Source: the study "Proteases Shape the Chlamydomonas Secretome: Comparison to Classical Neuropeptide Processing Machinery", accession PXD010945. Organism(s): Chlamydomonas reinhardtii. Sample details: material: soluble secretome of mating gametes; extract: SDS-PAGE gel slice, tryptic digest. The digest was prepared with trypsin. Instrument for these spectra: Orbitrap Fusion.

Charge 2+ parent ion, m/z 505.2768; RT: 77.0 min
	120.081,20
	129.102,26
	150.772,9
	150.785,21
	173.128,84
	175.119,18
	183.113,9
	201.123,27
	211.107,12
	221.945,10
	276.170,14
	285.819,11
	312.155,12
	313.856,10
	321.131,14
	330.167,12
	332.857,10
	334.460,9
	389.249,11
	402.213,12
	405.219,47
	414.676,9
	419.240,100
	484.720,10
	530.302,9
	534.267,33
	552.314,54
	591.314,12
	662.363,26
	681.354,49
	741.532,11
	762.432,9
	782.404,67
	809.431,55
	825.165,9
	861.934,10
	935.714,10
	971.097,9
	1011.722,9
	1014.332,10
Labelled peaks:
mz,ion
120.08,Imm-F
173.13,a2
175.12,y1
183.11,b2-H2O
201.12,b2
276.17,FK internal
402.21,y3-NH3
405.22,y6++
419.24,y3
534.27,y4
591.31,b5
662.36,y5
809.43,y6
Match: SIFKDPFR
Estimated probability: 99%
Theoretical neutral mass: 1008.5393 Da
Precursor mass error: -0.2 ppm
Intensity explained: 51%
Backbone bonds with an ion: 5 of 7
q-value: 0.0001